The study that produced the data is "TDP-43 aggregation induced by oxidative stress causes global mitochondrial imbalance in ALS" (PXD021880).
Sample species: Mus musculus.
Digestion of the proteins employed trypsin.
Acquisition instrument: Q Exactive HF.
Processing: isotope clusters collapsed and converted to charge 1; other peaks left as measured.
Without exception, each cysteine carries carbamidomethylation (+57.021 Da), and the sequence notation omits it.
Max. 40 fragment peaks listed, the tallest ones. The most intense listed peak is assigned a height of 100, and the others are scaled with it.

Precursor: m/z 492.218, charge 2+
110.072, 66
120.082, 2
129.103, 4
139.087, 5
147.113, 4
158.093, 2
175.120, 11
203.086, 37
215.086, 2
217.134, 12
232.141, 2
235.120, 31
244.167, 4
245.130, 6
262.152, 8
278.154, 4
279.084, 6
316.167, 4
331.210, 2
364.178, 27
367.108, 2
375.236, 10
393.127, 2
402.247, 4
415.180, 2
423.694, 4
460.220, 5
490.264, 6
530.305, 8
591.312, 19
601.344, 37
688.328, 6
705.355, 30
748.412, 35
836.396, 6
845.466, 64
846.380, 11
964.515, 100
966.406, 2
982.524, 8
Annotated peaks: 158.09 = y1-NH3, 175.12 = y1, 215.09 = b2-CH4SO, 262.15 = y2, 279.08 = b2, 375.24 = y3, 393.13 = b3, 460.22 = precursor-CH4SO²⁺, 490.26 = y4, 591.31 = y5, 688.33 = y6-NH3, 705.36 = y6, 836.40 = y7
Peptide call: M[Oxidation]MNTDLSR - near certain, 98%
Modified residues: oxidation on M1
Chemical formula: C37H66N12O15S2
Share of listed intensity explained: 19%
Protein: Large ribosomal subunit protein uL4 (Rpl4, Q9D8E6)
Protein's organism: Mus musculus
Stretches of unproven order: none